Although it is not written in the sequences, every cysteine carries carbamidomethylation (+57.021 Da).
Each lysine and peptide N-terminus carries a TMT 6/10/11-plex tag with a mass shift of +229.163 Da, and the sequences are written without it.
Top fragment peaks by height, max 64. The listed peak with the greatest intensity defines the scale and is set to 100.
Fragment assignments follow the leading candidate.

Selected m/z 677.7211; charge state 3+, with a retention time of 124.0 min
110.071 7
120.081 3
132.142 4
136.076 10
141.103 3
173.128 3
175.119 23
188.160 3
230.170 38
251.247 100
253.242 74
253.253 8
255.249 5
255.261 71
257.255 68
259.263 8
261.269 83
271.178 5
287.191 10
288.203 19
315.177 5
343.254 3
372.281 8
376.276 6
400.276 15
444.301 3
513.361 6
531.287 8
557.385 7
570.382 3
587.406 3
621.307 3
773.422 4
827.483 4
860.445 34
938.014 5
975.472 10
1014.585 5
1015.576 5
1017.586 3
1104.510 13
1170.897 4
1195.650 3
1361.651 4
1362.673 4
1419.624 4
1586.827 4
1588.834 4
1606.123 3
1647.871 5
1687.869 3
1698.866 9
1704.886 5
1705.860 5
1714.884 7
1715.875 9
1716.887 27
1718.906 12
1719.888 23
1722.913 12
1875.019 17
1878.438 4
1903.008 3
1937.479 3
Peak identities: 175.119 [y1]; 288.203 [y2]; 531.287 [y4]; 773.422 [y6]; 860.445 [y7]; 975.472 [y8]; 1104.510 [y9]; 287.191 [b1]; 400.276 [b2]; 513.361 [b3]; 570.382 [b4]; 271.178 [y2-17]; 372.281 [a2]; 230.170 [tag ion]
Peptide call: GLLGKEDSLENEIR
Probability: 99%
PTMs: only the fixed ones | Elemental formula: C82[13C]8H153N21[15N]2O29 | Theoretical neutral mass: 2030.1414 Da | Error: +0.1 ppm | Share of listed intensity explained: 22% | Backbone bonds with an ion: 11 of 13 | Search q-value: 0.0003 | Protein: Calcium/calmodulin-dependent protein kinase I (MGAL_10B047598, A0A8B6FF29) | Protein's organism: Mytilus galloprovincialis | Residues whose order the peaks leave open: L9-E10, N11-E12

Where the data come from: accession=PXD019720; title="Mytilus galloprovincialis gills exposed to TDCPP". The sample derives from Mytilus galloprovincialis. Sample conditions: run type: fraction series; material: gills; mixed conditions: control, solvent control (acetone) and TDCPP 10 µg/L at 7 and 28 days; extract: high pH reversed-phase peptide fraction; fraction: fraction 4. Digestion of the proteins employed trypsin. Acquisition instrument: LTQ Orbitrap Elite.